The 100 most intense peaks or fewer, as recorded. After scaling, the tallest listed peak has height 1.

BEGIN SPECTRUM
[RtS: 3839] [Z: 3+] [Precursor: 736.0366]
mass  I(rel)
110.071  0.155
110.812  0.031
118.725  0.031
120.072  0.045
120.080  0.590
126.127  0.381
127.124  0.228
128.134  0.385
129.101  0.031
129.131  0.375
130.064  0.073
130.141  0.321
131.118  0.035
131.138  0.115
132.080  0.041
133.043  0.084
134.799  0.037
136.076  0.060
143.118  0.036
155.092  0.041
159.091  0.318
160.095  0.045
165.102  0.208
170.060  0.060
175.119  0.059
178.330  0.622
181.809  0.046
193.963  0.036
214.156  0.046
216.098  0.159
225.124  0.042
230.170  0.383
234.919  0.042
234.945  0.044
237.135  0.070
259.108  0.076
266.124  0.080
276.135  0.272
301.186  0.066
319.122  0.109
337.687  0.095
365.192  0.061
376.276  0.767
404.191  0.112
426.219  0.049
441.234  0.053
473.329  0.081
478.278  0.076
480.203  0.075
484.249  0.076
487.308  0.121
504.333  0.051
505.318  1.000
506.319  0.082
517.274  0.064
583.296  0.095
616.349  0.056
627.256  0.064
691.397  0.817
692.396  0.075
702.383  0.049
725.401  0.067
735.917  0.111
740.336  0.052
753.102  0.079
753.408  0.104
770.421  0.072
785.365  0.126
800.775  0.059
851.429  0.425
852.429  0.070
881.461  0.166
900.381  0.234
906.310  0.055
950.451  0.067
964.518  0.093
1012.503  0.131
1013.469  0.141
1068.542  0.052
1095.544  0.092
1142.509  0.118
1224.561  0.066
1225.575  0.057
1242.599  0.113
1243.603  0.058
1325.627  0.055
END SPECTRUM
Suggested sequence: FQQLVHQMTELC[+57.0215]WEK[+229.1629]
ID confidence: almost certain, 99%
Mods: carbamidomethylation on C12 and a TMT 6/10/11-plex tag on K15
Elemental formula: C96[13C]4H153N24[15N]O27S2
Monoisotopic mass: 2205.0914 Da
Mass error: -1.5 ppm
Explained intensity: 69%
Bond coverage: 12 of 14
Source protein: Mitochondrial import inner membrane translocase subunit Tim8 A (TIMM8A, O60220)
Position in protein: 32-46
Order not fixed by the main ion series: F1-Q2, T9-E10
Marked peaks: {"110.071": "H immonium", "120.080": "F immonium", "126.127": "reporter", "127.124": "reporter", "128.134": "reporter", "129.131": "reporter", "130.141": "reporter", "131.138": "reporter", "133.043": "C(cam) immonium", "159.091": "W immonium", "160.095": "W immonium+i", "230.170": "tag ion", "237.135": "internal VH", "259.108": "b2-NH3", "266.124": "internal HQ", "276.135": "b2", "337.687": "y3-NH3²⁺", "365.192": "internal VHQ", "376.276": "y1", "404.191": "b3", "426.219": "y4²⁺", "441.234": "b7²⁺", "478.278": "internal QLVH", "487.308": "y2-H2O", "505.318": "y2", "506.319": "y2+i", "517.274": "b4", "616.349": "b5", "691.397": "y3", "692.396": "y3+i", "753.408": "b6", "851.429": "y4", "852.429": "y4+i", "881.461": "b7", "964.518": "y5", "1012.503": "b8", "1095.544": "b9-H2O", "1242.599": "b10", "1243.603": "b10+i", "1325.627": "y8"}

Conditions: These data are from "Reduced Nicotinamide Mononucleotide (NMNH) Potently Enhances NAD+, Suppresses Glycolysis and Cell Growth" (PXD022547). Species of origin: Homo sapiens. Conditions of this sample: material: cultured cells. Proteins were cut into peptides with trypsin. MS/MS on Orbitrap Fusion Lumos, fragmentation by HCD.